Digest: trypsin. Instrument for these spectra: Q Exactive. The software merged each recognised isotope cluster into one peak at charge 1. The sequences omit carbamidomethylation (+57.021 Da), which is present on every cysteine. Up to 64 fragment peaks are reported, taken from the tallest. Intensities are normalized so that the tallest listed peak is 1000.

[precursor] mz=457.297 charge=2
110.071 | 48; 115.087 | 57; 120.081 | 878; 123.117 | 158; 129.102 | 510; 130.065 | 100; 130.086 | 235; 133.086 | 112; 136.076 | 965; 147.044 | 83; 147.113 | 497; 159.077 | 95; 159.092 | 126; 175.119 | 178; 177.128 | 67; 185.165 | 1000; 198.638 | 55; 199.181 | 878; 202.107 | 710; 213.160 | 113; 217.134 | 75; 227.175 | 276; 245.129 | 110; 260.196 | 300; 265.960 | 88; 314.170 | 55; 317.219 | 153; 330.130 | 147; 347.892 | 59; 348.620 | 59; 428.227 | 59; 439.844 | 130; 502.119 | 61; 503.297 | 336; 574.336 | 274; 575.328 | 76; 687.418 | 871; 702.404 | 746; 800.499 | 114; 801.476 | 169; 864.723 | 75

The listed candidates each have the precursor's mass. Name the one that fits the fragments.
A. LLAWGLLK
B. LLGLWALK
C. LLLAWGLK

Selected: C, LLLAWGLK. Count of matched b and y ions: 5 for A, 5 for B and 8 for C.

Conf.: 99%
Annotated peaks: y1 = 147.11, y2 = 260.20, y3 = 317.22, y4 = 503.30, y5 = 574.34, y6 = 687.42, y7 = 800.50, b2 = 227.18, y1-18 = 129.10, y1-17 = 130.09, a2 = 199.18, LAWG internal = 428.23, imm(W) = 159.09